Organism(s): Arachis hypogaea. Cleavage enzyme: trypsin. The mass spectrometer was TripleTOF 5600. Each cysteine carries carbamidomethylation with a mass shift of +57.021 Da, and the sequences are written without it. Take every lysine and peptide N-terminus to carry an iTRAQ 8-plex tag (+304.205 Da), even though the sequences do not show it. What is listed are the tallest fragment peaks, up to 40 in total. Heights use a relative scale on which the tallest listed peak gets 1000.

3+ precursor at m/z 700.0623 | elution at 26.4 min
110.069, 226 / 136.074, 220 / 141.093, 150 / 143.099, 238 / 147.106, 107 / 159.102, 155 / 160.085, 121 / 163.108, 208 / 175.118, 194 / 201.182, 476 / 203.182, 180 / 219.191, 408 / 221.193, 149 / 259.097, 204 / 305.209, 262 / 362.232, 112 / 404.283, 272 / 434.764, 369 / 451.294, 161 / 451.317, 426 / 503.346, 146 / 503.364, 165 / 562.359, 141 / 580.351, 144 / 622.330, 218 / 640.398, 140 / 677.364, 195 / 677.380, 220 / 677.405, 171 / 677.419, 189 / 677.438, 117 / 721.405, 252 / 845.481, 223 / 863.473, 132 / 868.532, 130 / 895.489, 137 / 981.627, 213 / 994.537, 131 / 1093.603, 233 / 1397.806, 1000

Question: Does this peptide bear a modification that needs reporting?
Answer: The answer is no.

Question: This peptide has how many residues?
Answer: A total of 13 residues.

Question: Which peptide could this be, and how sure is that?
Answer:
1) VVHLDLPIDDPEK (99%)

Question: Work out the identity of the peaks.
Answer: 451.317 = y1; 434.764 = b5²⁺; 404.283 = b1; 110.069 = H immonium; 677.419 = y3; 503.346 = b2; 580.351 = y2; 562.359 = y2-H2O; 640.398 = b3; 868.532 = b5

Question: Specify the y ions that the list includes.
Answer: y1, y2 and y3.

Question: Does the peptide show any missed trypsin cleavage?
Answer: No missed sites.

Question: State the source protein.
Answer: N-acetyltransferase domain-containing protein (Ahy_A10g050191, A0A445B8S4), residues 112 to 124 (not unique: other genes encoding it, 1).

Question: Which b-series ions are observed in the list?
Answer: b1, b2, b3 and b5.